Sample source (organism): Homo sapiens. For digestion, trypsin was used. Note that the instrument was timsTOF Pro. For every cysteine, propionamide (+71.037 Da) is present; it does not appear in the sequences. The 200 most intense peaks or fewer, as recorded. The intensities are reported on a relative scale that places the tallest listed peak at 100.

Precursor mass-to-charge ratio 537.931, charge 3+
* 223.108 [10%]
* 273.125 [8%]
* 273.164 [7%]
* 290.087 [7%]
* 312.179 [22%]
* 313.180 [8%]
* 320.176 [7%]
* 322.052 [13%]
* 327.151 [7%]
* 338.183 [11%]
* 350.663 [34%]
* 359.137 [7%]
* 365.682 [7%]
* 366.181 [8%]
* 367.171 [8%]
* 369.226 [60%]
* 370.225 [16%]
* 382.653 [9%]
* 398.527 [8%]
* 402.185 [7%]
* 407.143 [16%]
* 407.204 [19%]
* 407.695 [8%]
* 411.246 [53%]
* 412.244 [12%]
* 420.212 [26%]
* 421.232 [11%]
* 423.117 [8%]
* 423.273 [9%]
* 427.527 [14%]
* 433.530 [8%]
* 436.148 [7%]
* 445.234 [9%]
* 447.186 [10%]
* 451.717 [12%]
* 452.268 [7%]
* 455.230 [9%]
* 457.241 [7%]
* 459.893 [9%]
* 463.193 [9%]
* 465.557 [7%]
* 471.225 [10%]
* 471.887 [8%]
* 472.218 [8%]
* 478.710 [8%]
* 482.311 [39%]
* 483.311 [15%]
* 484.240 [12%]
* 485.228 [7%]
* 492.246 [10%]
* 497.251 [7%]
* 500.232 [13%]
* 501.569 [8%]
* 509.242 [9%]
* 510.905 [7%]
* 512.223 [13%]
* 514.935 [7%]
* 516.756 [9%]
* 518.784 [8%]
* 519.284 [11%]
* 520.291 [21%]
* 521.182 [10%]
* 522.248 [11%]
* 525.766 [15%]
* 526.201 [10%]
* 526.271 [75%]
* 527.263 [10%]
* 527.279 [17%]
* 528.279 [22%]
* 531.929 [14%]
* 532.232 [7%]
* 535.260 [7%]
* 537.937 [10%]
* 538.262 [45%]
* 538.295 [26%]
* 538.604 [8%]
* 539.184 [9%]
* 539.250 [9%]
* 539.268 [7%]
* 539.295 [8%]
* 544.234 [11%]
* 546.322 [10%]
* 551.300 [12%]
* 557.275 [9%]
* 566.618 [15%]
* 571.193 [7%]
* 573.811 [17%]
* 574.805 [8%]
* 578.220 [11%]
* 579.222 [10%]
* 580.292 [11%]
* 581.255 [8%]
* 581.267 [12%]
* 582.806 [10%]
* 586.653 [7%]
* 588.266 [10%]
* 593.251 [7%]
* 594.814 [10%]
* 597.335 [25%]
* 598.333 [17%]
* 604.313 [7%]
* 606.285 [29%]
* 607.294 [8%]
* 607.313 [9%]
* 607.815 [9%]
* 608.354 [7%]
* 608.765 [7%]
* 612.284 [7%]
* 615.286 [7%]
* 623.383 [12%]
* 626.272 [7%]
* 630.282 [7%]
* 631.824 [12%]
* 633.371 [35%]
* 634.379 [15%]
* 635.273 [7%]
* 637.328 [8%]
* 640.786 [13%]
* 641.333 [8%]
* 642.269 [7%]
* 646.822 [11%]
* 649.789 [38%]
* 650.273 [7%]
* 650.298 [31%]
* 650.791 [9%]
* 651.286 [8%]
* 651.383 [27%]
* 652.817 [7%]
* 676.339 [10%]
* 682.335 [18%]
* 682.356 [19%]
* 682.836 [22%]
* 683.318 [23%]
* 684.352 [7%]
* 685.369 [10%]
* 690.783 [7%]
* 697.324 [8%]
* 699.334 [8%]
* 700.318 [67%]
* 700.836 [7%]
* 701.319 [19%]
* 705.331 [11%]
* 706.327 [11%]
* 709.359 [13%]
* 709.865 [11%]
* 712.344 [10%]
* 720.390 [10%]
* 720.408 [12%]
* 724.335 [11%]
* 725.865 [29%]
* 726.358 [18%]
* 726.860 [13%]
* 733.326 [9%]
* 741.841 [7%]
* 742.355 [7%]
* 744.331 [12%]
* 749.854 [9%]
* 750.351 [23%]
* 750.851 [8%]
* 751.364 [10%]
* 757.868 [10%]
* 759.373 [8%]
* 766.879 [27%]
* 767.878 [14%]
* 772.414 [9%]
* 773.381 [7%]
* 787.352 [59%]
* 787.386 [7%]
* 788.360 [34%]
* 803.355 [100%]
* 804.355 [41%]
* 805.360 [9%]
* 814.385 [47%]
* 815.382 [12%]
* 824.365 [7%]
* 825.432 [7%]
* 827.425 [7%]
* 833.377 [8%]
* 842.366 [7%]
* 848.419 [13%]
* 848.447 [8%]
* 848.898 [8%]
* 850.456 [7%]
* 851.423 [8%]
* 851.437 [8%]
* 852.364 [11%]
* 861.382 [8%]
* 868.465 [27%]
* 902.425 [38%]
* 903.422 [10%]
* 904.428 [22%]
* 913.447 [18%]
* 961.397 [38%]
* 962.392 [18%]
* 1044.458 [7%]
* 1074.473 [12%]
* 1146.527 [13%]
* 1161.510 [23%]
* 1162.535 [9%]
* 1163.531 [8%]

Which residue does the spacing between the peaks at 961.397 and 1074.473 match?
A gap of 113.076 fits leucine or isoleucine (L/I), residue mass 113.084.

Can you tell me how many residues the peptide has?
The peptide is 13 residues long.

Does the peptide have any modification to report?
No modifications to list.

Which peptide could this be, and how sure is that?
LSLHSLCSCDVHR, firm

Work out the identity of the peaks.
- 312.179: y(2)+
- 313.180: y(2)+ isotope
- 338.183: internal-SLH
- 350.663: y(5)++
- 411.246: y(3)+
- 433.530: y(10)+++
- 471.225: y(11)+++
- 500.232: y(12)+++
- 509.242: y(4)-NH3+
- 520.291: b(5)-H2O+
- 526.271: y(4)+
- 527.279: y(4)+ isotope
- 531.929: precursor-H2O+++
- 581.267: y(9)++
- 623.383: a(6)+
- 633.371: b(6)-H2O+
- 634.379: b(6)-H2O+ isotope
- 640.786: y(10)-H2O++
- 649.789: y(10)++
- 651.383: b(6)+
- 697.324: y(11)-H2O++
- 700.318: y(5)+
- 701.319: y(5)+ isotope
- 749.854: y(12)++
- 787.352: y(6)+
- 788.360: y(6)+ isotope
- 825.432: b(7)+
- 961.397: y(7)+
- 962.392: y(7)+ isotope
- 1074.473: y(8)+
- 1161.510: y(9)+